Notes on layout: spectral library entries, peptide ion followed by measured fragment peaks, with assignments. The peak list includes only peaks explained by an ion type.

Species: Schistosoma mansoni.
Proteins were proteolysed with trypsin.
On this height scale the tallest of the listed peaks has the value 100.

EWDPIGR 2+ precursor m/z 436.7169
<p m="70.066" h="28"/> <immonium P>
<p m="84.045" h="13"/> <immonium E-H2O>
<p m="86.097" h="69"/> <immonium L/I>
<p m="88.040" h="8"/> <immonium D>
<p m="102.055" h="7"/> <a1>
<p m="143.118" h="2"/> <int. IG-CO>
<p m="158.093" h="2"/> <y1-NH3>
<p m="171.113" h="2"/> <int. IG>
<p m="175.119" h="12"/> <y1>
<p m="183.149" h="8"/> <int. PI-CO>
<p m="211.144" h="5"/> <int. PI>
<p m="232.140" h="19"/> <y2>
<p m="288.135" h="7"/> <a2>
<p m="298.119" h="14"/> <b2-H2O>
<p m="345.225" h="12"/> <y3>
<p m="424.266" h="4"/> <y4-H2O>
<p m="442.277" h="100"/> <y4>
<p m="557.304" h="17"/> <y5>
Conf.: 0.99

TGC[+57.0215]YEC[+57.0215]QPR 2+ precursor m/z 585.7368
<p m="133.043" h="47"/> <immonium C(cam)>
<p m="136.076" h="10"/> <immonium Y>
<p m="159.076" h="10"/> <b2>
<p m="175.120" h="14"/> <y1>
<p m="272.172" h="26"/> <y2>
<p m="319.107" h="7"/> <b3>
<p m="560.259" h="57"/> <y4>
<p m="689.308" h="59"/> <y5>
<p m="852.366" h="100"/> <y6>
Conf.: 0.99

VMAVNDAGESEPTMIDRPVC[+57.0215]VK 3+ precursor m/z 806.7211
<p m="171.113" h="10"/> <int. AV>
<p m="187.071" h="7"/> <int. DA>
<p m="203.121" h="47"/> <a2>
<p m="217.082" h="5"/> <int. ES>
<p m="230.077" h="6"/> <int. ND>
<p m="231.116" h="59"/> <b2>
<p m="301.114" h="6"/> <int. NDA>
<p m="302.153" h="48"/> <b3>
<p m="406.212" h="7"/> <y3>
<p m="602.333" h="6"/> <y5>
<p m="658.346" h="7"/> <y11 2+>
<p m="758.435" h="22"/> <y6>
<p m="859.416" h="5"/> <y15 2+>
<p m="873.464" h="13"/> <y7>
<p m="986.537" h="18"/> <y8>
<p m="1117.588" h="13"/> <y9>
<p m="1315.690" h="100"/> <y11>
<p m="1531.752" h="7"/> <y13>
Conf.: 0.99

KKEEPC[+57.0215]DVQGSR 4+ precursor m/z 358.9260
<p m="101.071" h="24"/> <immonium Q>
<p m="102.055" h="5"/> <immonium E>
<p m="129.102" h="81"/> <b2 2+>
<p m="133.043" h="6"/> <immonium C(cam)>
<p m="158.092" h="19"/> <y1-NH3>
<p m="175.119" h="35"/> <y1>
<p m="245.125" h="4"/> <y2-NH3>
<p m="259.093" h="5"/> <int. EE>
<p m="262.151" h="10"/> <y2>
<p m="302.146" h="5"/> <y3-NH3>
<p m="319.173" h="100"/> <y3>
<p m="373.118" h="7"/> <int. PC[+57.0215]D>
<p m="387.190" h="5"/> <int. KEE>
<p m="430.205" h="68"/> <y4-NH3>
<p m="447.232" h="34"/> <y4>
<p m="887.389" h="15"/> <b7>
Conf.: 0.99

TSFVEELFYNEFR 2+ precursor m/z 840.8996
<p m="120.081" h="100"/> <immonium F>
<p m="136.076" h="4"/> <immonium Y>
<p m="158.092" h="4"/> <y1-NH3>
<p m="161.092" h="6"/> <a2>
<p m="171.076" h="4"/> <b2-H2O>
<p m="175.119" h="12"/> <y1>
<p m="189.087" h="7"/> <b2>
<p m="201.124" h="3"/> <int. VE-CO>
<p m="207.113" h="1"/> <int. SF-CO>
<p m="219.149" h="14"/> <int. FV-CO>
<p m="229.118" h="5"/> <int. VE>
<p m="235.108" h="4"/> <int. SF>
<p m="247.144" h="6"/> <int. FV>
<p m="259.093" h="6"/> <int. EE>
<p m="277.118" h="2"/> <int. EF>
<p m="305.160" h="2"/> <y2-NH3>
<p m="318.145" h="39"/> <b3-H2O>
<p m="322.187" h="17"/> <y2>
<p m="334.175" h="1"/> <int. SFV>
<p m="336.155" h="16"/> <b3>
<p m="358.161" h="4"/> <int. VEE>
<p m="372.177" h="3"/> <int. EEL>
<p m="390.203" h="2"/> <int. ELF>
<p m="407.228" h="2"/> <a4>
<p m="435.224" h="4"/> <b4>
<p m="451.230" h="4"/> <y3>
<p m="505.227" h="1"/> <int. FVEE>
<p m="548.247" h="4"/> <y4-NH3>
<p m="554.223" h="2"/> <int. FYNE>
<p m="565.272" h="13"/> <y4>
<p m="711.308" h="2"/> <y5-NH3>
<p m="728.336" h="36"/> <y5>
<p m="858.374" h="2"/> <y6-NH3>
<p m="875.404" h="74"/> <y6>
<p m="988.489" h="51"/> <y7>
<p m="1099.518" h="5"/> <y8-H2O>
<p m="1117.531" h="56"/> <y8>
<p m="1228.562" h="7"/> <y9-H2O>
<p m="1246.573" h="95"/> <y9>
<p m="1345.642" h="38"/> <y10>
<p m="1492.705" h="11"/> <y11>
Conf.: 0.99